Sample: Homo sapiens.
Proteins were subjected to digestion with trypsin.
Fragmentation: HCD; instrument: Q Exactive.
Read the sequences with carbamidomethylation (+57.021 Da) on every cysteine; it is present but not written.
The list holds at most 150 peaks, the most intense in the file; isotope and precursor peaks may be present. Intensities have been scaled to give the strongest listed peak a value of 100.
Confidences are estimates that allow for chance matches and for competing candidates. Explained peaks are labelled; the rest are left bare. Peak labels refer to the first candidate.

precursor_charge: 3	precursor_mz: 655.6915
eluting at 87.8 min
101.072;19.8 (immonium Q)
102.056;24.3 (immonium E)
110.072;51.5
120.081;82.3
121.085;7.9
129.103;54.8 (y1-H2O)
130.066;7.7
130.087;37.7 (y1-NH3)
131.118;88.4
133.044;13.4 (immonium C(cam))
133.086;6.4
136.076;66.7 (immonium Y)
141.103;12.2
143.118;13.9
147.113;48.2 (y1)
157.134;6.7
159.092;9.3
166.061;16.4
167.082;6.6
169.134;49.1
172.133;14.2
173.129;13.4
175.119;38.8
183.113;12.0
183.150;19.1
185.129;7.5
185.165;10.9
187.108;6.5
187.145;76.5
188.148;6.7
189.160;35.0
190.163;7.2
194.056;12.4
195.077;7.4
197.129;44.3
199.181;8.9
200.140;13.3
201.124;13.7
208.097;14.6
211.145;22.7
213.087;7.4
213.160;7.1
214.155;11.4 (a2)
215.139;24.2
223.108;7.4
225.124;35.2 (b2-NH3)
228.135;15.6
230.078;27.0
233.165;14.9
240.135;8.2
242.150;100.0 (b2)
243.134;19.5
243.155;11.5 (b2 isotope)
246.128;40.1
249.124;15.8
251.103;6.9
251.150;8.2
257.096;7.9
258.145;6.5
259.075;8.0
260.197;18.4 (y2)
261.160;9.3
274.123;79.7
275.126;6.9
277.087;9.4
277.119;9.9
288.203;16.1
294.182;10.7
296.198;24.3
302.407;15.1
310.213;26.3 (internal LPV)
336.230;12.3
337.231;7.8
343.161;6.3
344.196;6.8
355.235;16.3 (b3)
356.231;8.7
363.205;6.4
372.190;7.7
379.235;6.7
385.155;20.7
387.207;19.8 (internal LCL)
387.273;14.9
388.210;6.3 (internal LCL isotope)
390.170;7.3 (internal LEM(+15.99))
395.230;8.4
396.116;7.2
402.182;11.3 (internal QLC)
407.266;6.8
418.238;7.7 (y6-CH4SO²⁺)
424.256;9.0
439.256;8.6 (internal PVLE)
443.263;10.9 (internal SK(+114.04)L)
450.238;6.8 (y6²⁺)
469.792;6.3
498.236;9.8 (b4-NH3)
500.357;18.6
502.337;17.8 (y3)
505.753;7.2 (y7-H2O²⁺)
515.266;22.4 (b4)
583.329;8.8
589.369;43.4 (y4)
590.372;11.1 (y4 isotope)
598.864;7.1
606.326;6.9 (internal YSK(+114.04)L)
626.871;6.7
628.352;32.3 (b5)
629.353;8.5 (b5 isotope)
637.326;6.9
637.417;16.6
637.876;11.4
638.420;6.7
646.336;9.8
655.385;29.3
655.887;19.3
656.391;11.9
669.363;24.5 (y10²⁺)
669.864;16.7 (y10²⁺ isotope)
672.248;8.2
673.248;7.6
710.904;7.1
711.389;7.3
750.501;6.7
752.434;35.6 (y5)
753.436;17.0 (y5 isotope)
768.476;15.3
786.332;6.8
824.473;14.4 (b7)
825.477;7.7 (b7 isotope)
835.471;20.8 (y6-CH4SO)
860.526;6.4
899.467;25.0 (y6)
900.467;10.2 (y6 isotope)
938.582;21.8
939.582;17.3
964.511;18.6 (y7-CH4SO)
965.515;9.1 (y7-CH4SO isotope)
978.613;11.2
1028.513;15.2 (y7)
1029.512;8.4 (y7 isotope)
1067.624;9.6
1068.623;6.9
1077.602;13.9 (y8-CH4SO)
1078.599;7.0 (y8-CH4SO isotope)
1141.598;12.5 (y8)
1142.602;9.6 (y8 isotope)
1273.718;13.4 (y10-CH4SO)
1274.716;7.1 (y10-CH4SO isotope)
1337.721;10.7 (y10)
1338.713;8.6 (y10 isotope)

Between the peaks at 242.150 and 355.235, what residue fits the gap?
A residue mass of 113.084, that of leucine or isoleucine (L/I), matches the observed gap of 113.085.

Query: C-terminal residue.
Lysine, written K.

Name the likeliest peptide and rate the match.
1) LQLCLPVLEM(+15.99)YSK(+114.04)LK: 0.99

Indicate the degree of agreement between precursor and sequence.
m/z (calc) = 655.6898; error = +2.6 ppm.

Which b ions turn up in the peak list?
b2, b3, b4, b5 and b7.